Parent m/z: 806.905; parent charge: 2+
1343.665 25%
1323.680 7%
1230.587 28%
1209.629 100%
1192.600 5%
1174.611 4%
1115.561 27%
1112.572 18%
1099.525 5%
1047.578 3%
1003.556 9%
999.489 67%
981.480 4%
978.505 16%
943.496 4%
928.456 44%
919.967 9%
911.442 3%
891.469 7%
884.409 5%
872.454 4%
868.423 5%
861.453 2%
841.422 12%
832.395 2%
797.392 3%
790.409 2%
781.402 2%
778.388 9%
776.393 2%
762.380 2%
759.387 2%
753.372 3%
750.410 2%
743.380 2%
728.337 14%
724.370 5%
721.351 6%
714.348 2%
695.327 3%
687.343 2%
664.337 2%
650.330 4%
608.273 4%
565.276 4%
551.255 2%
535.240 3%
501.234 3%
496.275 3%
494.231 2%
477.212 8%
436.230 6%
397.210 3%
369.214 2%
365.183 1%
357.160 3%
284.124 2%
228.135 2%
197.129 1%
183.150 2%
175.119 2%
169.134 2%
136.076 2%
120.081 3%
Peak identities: 175.119 [y1 +R]; 494.231 [y3 +W(+31.99)T]; 565.276 [y4 +A]; 728.337 [y5 +Y]; 841.422 [y6 +I]; 928.456 [y7 +S]; 999.489 [y8 +A]; 1112.572 [y9 +I]; 1209.629 [y10 +P]; 1323.680 [y11 +N]; 501.234 [b5]; 477.212 [y3-NH3]; 911.442 [y7-NH3]; 981.480 [y8-H2O]; 1192.600 [y10-NH3]; 369.214 [internal PIAS]; 136.076 [immonium Y]
What it could be: {"TSTNPIASIYAW(+31.99)TR": "90%"}
Calculated monoisotopic mass: 1611.7893 Da | Intensity explained: 55% | Protein match: isocitrate dehydrogenase (NADP(+)) (BN1205_086250, A0A0F7UZR3) | Observed mass: 1611.795 Da | Order not fixed by the main ion series: T1-T3, W12-T13

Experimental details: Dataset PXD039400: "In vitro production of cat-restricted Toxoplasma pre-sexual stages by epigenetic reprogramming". Species listed for the study: Homo sapiens and Toxoplasma gondii RH. Sample conditions: strain: RH AP2XII-1 mAID / AP2XI-2 mAID; material: infected human foreskin fibroblast cells; genotype: AP2XII-1 and AP2XI-2 conditional double knockdown (auxin-inducible degron); treatment: indole-3-acetic acid (AP2 depletion); time: 48 h; medium: DMEM with 10% fetal bovine serum. Digestion was done with trypsin. Instrument | Q Exactive HF.